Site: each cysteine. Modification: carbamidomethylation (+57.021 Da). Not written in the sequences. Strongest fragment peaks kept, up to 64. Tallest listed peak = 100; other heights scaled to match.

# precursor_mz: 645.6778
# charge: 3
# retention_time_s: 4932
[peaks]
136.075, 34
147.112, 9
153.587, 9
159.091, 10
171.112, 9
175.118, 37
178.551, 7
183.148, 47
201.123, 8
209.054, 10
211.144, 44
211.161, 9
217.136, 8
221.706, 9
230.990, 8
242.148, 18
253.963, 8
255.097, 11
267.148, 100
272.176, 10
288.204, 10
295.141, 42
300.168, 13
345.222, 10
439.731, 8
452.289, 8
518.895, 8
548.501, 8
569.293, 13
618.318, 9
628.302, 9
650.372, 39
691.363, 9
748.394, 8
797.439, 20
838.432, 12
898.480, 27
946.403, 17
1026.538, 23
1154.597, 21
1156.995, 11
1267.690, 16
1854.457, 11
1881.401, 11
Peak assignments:
m/z 136.08: imm. Y
m/z 175.12: y1
m/z 183.15: int(PI-CO)
m/z 211.14: int(PI)
m/z 242.15: int(LQ)
m/z 267.15: a2
m/z 288.20: y2
m/z 295.14: b2
m/z 569.29: y9-NH3²⁺
m/z 650.37: y5
m/z 797.44: y6
m/z 898.48: y7
m/z 1026.54: y8
m/z 1154.60: y9
m/z 1267.69: y10
First choice: FFYPILQQTFPHQLR (99%)
Modifications: none; Theoretical neutral mass: 1934.0203 Da; Precursor error: -4.5 ppm; Backbone bonds with an ion: 9 of 14; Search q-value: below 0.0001; Neutral mass: 1934.012 Da

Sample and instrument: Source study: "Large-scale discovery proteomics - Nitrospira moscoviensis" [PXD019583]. Sampled organism(s): Nitrospira moscoviensis. Sample conditions: run type: fraction series; strain: M-1; genome: NZ_CP011801.1; material: cells; medium: NOB mineral salts medium with nitrite; setting: membrane bioreactor, steady state; extract: soluble protein fraction, high pH reversed-phase fractionated; fraction: high pH fraction 8. Enzyme: trypsin. Acquired on Q Exactive.